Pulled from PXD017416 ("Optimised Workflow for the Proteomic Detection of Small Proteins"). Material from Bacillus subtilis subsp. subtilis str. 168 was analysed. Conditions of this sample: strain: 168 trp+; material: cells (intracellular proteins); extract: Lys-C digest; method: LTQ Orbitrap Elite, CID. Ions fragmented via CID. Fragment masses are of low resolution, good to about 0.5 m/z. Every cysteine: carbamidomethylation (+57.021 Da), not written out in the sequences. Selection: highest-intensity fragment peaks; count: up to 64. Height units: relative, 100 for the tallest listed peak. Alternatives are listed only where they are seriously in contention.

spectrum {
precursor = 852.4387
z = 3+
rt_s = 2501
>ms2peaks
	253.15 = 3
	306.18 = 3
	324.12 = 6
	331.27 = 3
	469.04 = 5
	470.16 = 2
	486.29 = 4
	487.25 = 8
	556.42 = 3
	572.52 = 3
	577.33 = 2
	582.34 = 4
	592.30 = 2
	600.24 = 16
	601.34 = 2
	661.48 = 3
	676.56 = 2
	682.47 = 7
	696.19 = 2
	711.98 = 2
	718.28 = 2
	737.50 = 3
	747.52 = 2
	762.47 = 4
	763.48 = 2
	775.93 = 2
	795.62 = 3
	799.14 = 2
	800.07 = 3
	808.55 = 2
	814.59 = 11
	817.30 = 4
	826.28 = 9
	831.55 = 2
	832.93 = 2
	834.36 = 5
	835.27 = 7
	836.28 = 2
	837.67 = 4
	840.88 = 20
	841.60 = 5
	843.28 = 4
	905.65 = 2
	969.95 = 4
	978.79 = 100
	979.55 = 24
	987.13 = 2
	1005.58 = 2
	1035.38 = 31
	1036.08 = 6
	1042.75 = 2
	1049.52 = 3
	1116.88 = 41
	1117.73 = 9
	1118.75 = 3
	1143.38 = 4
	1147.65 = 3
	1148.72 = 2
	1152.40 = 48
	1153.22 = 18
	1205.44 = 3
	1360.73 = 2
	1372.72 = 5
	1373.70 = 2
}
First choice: DHAYLPQGSELLLITQNRETEK
Estimated confidence: 0.99
Molecular formula: C111H179N31O38
Intensity explained: 59%
Cleavages seen: 9 of 21
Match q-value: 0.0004
From protein: N5-carboxyaminoimidazole ribonucleotide synthase (purK, P12045)
Residues: 91-112
Peak assignments:
  253.15 b2
  306.18 b3-H2O
  324.12 b3
  487.25 b4
  582.34 b5-H2O
  600.24 b5
  601.34 b5 iso1
  814.59 y21+++
  826.28 b15++
  837.67 y14++
  978.79 y17++
  1005.58 y8
  1035.38 y18++
  1116.88 y19++
  1152.40 y20++
  1205.44 b21++